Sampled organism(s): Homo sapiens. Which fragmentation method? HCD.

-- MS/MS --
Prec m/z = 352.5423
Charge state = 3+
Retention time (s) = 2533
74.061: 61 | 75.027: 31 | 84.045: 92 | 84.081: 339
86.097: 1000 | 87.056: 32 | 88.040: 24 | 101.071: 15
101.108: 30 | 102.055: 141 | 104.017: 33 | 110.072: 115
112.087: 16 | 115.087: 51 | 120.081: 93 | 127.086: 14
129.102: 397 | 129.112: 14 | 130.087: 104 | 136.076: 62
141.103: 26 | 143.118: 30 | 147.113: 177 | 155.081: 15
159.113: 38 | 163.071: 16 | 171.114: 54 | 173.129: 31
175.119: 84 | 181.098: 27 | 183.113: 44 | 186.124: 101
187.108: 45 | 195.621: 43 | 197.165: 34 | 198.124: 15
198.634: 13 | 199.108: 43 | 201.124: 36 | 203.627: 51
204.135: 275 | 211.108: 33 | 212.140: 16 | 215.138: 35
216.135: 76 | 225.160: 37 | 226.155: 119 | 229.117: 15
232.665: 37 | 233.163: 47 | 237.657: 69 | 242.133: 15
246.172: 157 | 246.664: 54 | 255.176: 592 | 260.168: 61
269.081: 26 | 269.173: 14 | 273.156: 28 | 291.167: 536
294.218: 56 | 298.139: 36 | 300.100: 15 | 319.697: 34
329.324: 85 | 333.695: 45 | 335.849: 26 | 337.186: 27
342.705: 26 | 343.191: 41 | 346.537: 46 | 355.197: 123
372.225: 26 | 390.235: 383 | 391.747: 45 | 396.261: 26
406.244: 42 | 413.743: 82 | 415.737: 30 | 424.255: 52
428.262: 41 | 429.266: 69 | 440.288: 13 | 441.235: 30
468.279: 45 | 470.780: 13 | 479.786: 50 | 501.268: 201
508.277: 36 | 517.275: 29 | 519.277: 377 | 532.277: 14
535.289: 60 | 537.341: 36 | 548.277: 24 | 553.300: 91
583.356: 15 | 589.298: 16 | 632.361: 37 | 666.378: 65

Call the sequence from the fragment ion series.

The precursor's neutral mass is 1054.605 Da, given m/z 352.5423 and charge 3+.

y series from the C-terminal end, starting value H2O + H+ (19.018):
y1 147.113: +128.095 = K
y2 204.135: +57.022 = G
y3 291.167: +87.032 = S
y4 390.235: +99.068 = V
y5 519.277: +129.042 = E
y6 632.361: +113.084 = L/I
From the last y ion up to MH+: 423.25 = a stretch that the mass alone does not identify

b ladder from the N-terminus, baseline proton = 1.007:
b2 226.155: +225.148 = a gap, perhaps K + P
b4 424.255: +198.100 = a gap, perhaps P + T
b5 537.341: +113.086 = L/I
b6 666.378: +129.037 = E

Combined: <225.148><198.100>LEVSGK. These steps give only the mass of each gap. Mass does not tell L from I, so L stands for either.

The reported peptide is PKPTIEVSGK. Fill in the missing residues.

PK accounts for the 225.148 gap (calc. 225.148).
PT accounts for the 198.100 gap (calc. 198.100).
Whole peptide: calculated 1054.602 Da, measured 1054.605.

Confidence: 0.99
Peak annotations: y1²⁺ 74.061 | Imm-E-H2O 84.045 | Imm-K-NH3 84.081 | Imm-L/I 86.097 | Imm-K 101.108 | Imm-E 102.055 | y1-H2O 129.102 | y1-NH3 130.087 | y1 147.113 | internal PT-CO 171.114 | internal PT-H2O 181.098 | y2-H2O 186.124 | y2-NH3 187.108 | y4²⁺ 195.621 | internal PT 199.108 | internal EV-CO 201.124 | b4-H2O²⁺ 203.627 | y2 204.135 | internal EV-H2O 211.108 | internal TI 215.138 | b2 226.155 | internal EV 229.117 | b5-H2O²⁺ 260.168 | b5²⁺ 269.173 | y3-H2O 273.156 | y3 291.167 | b6²⁺ 333.695 | prec-H2O³⁺ 346.537 | y4-H2O 372.225 | y4 390.235 | a4 396.261 | b4-H2O 406.244 | y8²⁺ 415.737 | b4 424.255 | internal KPTI 440.288 | internal PTIE 441.235 | y9-H2O²⁺ 470.780 | y9²⁺ 479.786 | y5-H2O 501.268 | y5 519.277 | b5 537.341 | y6 632.361 | b6 666.378